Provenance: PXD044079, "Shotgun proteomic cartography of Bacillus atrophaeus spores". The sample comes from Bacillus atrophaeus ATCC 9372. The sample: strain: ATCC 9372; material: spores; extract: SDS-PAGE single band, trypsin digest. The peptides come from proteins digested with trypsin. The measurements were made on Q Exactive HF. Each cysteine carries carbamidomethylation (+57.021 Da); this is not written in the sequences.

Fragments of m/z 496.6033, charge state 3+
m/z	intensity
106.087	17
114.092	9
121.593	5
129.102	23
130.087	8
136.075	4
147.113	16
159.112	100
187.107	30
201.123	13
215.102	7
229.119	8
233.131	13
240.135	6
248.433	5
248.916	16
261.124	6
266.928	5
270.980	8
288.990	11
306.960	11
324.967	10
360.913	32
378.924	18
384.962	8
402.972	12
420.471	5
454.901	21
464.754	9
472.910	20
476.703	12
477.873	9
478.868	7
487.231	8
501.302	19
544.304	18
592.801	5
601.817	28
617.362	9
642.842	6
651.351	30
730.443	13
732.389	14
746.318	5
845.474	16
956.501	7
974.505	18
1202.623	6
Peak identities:
129.102: y1-H2O
130.087: y1-NH3
147.113: y1
159.112: a2
187.107: b2
201.123: internal DI-CO
215.102: internal VD
229.119: internal DI
501.302: y4
544.304: y9++
601.817: y10++
642.842: y11-NH3++
651.351: y11++
730.443: y6
845.474: y7
956.501: y8-H2O
974.505: y8
1202.623: y10
Proposed peptide: SVVDIEDTKPKEK 99%
Modified residues: none
Calculated monoisotopic mass: 1486.7879 Da
Error: +0.1 ppm
Intensity explained: 53%
Bonds covered: 8 of 12
Protein: Morphogenetic protein associated with SpoVID (BATR1942_11685, A0ABM5LZM1)
Protein positions: 82-94
Species: Bacillus atrophaeus
Neutral mass: 1486.788 Da